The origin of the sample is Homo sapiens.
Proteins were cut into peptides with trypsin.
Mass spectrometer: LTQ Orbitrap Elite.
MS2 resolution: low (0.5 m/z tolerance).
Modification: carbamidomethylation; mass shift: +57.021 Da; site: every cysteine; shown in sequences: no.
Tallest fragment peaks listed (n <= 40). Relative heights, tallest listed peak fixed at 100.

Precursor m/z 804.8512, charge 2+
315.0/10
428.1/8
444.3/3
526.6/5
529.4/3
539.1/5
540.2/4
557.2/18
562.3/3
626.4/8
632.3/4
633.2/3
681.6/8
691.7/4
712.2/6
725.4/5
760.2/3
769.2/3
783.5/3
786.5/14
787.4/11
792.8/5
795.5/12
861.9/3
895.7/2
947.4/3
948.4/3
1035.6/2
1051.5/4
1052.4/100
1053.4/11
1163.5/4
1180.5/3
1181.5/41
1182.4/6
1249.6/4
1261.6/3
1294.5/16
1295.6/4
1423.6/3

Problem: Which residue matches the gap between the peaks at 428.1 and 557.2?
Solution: Spacing 129.1 -> glutamate (E), residue mass 129.0.

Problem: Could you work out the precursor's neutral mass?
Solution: Take the m/z, subtract 1.00728, multiply what remains by 2, and you get 1607.688 Da.

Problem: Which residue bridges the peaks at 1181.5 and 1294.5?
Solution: The two peaks differ by 113.0; this matches leucine or isoleucine (L/I), residue mass 113.1.

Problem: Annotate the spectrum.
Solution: 315.0 b3, 428.1 b4, 539.1 b5-H2O, 557.2 b5, 562.3 y4, 725.4 y5, 769.2 b7, 795.5 prec-H2O²⁺, 1052.4 y8, 1053.4 y8 M+1, 1163.5 y9-H2O, 1181.5 y9, 1182.4 y9 M+1, 1294.5 y10, 1295.6 y10 M+1, 1423.6 y11

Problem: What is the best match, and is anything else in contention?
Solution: NAEIEPDDYFM[+15.9949]SR[+6.0201]
Certainty: confident, 99%

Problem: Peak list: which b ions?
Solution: b3, b4, b5 and b7.

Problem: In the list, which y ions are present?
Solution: y4, y5, y8, y9, y10 and y11.

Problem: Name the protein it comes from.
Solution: Nuclease EXOG, mitochondrial (EXOG, Q9Y2C4), residues 334 to 346.